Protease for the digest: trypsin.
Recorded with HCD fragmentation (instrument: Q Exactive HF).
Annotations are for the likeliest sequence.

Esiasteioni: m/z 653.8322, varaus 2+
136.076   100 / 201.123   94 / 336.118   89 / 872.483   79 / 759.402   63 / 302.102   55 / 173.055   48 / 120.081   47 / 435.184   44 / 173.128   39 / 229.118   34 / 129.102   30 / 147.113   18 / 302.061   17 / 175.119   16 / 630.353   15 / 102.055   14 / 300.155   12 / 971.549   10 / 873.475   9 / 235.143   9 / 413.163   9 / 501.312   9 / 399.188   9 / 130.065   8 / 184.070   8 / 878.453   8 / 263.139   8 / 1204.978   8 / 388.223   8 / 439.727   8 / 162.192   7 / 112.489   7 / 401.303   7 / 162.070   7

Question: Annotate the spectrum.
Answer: 175.12 = y1; 388.22 = y3; 501.31 = y4; 630.35 = y5; 759.40 = y6; 872.48 = y7; 971.55 = y8; 173.06 = b1; 336.12 = b2; 435.18 = b3; 235.14 = int(YV-CO); 263.14 = int(YV); 102.06 = Imm-E; 136.08 = Imm-Y

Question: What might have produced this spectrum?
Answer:
1. (carb)-EYVLEELNVR [90%]

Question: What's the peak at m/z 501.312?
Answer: Peak m/z 501.312 -> y4: the last 4 residues (LNVR), charge 1+.

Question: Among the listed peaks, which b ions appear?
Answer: b1, b2 and b3.

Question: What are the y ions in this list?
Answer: y1, y3, y4, y5, y6, y7 and y8.

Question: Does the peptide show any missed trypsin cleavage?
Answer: None were missed.